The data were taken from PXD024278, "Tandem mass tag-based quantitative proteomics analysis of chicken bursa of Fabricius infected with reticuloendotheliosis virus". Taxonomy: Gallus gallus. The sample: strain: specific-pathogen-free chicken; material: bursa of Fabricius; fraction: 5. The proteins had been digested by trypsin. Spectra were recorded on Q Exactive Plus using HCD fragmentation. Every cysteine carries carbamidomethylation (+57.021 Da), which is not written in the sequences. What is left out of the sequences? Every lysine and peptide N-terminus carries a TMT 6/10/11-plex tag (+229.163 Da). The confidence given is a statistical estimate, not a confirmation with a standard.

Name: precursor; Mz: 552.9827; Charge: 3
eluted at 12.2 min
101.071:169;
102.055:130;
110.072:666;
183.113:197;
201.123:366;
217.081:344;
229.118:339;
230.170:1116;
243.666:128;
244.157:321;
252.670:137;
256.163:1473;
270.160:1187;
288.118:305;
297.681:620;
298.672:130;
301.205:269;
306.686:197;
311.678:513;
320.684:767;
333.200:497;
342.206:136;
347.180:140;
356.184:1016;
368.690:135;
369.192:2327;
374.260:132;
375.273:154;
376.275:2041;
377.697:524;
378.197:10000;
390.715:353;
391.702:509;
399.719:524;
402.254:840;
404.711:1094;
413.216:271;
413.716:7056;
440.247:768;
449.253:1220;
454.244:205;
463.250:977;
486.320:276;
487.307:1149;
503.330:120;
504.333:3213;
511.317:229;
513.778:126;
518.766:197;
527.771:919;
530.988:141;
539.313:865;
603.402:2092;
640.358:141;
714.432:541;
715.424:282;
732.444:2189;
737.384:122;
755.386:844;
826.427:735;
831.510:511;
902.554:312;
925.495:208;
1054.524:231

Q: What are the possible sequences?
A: ATHTDAVEVQK
Estimated probability: 99%

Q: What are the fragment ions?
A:
* 101.071 = immonium Q
* 102.055 = immonium E
* 110.072 = immonium H
* 201.123 = internal-VE-CO
* 217.081 = internal-TD
* 229.118 = internal-VE
* 230.170 = tag ion
* 244.157 = y2-NH3(2+)
* 252.670 = y2(2+)
* 270.160 = b3(2+)
* 288.118 = internal-TDA
* 301.205 = b1
* 311.678 = b4-H2O(2+)
* 320.684 = b4(2+)
* 369.192 = b5-H2O(2+)
* 374.260 = a2
* 376.275 = y1
* 378.197 = b5(2+)
* 402.254 = b2
* 404.711 = b6-H2O(2+)
* 413.716 = b6(2+)
* 454.244 = b7-H2O(2+)
* 463.250 = b7(2+)
* 486.320 = y2-H2O
* 487.307 = y2-NH3
* 504.333 = y2
* 511.317 = a3
* 518.766 = b8-H2O(2+)
* 527.771 = b8(2+)
* 539.313 = b3
* 603.402 = y3
* 640.358 = b4
* 714.432 = y4-H2O
* 715.424 = y4-NH3
* 732.444 = y4
* 737.384 = b5-H2O
* 755.386 = b5
* 826.427 = b6
* 831.510 = y5
* 902.554 = y6
* 925.495 = b7

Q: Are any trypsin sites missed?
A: No.

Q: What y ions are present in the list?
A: y1, y2, y3, y4, y5 and y6.